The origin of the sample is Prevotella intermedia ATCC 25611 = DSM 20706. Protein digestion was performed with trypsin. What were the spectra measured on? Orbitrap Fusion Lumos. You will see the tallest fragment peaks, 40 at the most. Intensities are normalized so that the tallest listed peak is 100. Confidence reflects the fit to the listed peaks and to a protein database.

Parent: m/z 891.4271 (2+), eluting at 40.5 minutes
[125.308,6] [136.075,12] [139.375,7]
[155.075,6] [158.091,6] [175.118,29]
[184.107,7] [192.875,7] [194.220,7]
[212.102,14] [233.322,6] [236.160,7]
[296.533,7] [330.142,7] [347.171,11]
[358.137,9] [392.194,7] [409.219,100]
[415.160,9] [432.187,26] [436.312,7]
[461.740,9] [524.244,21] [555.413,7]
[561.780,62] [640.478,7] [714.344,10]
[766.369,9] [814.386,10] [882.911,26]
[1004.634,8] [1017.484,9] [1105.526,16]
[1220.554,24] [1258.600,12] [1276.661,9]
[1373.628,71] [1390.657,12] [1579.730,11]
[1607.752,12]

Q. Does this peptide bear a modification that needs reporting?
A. Yes: an acetaldehyde adduct on the N-terminus.

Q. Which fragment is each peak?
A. 175.118 y(1) +R, 409.219 y(3) +YA, 524.244 y(4) +D, 766.369 y(6) +LE, 461.740 y(7)++ +R, 561.780 y(9)++ +AE, 814.386 y(14)++, 212.102 b(2) +(+26)-QG, 432.187 b(4) +YG, 1258.600 b(11), 1373.628 b(12) +D, 158.091 y(1)-NH3, 392.194 y(3)-NH3, 1105.526 y(9)-NH3, 1220.554 y(10)-NH3, 1390.657 y(12)-NH3, 358.137 b(3)-NH3, 415.160 b(4)-NH3, 184.107 a(2), 347.171 a(3), 882.911 precursor-NH3++, 136.075 Imm-Y

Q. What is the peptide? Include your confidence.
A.
  (+26)-QGYGIDAERLEDYAR (confidence 90%)

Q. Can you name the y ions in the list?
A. y1, y3, y4, y6, y7, y9 and y14.

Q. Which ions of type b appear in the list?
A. b2, b4, b11 and b12.

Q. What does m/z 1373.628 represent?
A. The signal at m/z 1373.628 is annotated b(12): the first 12 residues (QGYGIDAERLED), charge 1+.

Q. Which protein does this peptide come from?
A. Uridylate kinase (pyrH, A0A2D3LJI7), residues 20 to 34.